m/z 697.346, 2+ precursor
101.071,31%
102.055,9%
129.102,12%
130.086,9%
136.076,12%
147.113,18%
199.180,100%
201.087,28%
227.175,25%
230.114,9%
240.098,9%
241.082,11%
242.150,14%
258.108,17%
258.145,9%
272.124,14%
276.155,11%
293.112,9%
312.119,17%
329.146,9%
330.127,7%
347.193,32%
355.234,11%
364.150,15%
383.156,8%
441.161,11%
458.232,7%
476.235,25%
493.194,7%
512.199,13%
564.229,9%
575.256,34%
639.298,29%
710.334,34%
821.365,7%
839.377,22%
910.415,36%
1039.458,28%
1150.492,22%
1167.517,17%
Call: IIQEAEAYEAEK, probability 98%
Modifications: none; Chemical formula: C61H96N14O23; Theoretical neutral mass: 1392.6773 Da; Backbone bonds with an ion: 10 of 11; Measured neutral mass: 1392.677 Da; Residues whose order the peaks leave open: none
What each peak is: {"a2": 199.180, "y8": 910.415, "y10-18^2": 575.256, "y6": 710.334, "y3": 347.193, "imm. Q": 101.071, "y5": 639.298, "internal-EA": 201.087, "y9": 1039.458, "b2": 227.175, "y4": 476.235, "y10-17": 1150.492, "y7": 839.377, "y1": 147.113, "internal-QE": 258.108, "internal-EAE-18": 312.119, "y10": 1167.517, "internal-EAY": 364.150, "internal-IQ": 242.150, "internal-AEA": 272.124, "y1-18": 129.102, "imm. Y": 136.076, "y2": 276.155, "b3": 355.234, "y2-18": 258.145, "internal-QE-18": 240.098, "imm. E": 102.055, "internal-QE-28": 230.114, "internal-QEA": 329.146, "y1-17": 130.086, "internal-YE": 293.112, "internal-EAYE": 493.194, "y7-18": 821.365, "internal-EAE": 330.127}

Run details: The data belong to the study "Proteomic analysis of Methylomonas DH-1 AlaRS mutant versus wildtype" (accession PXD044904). organism=Methylomonas sp. Sample details: strain: DH-1; material: cells; medium: nitrate mineral salts medium with 20% methane. The peptides result from digestion with trypsin. Instrument: Q Exactive Plus, HCD.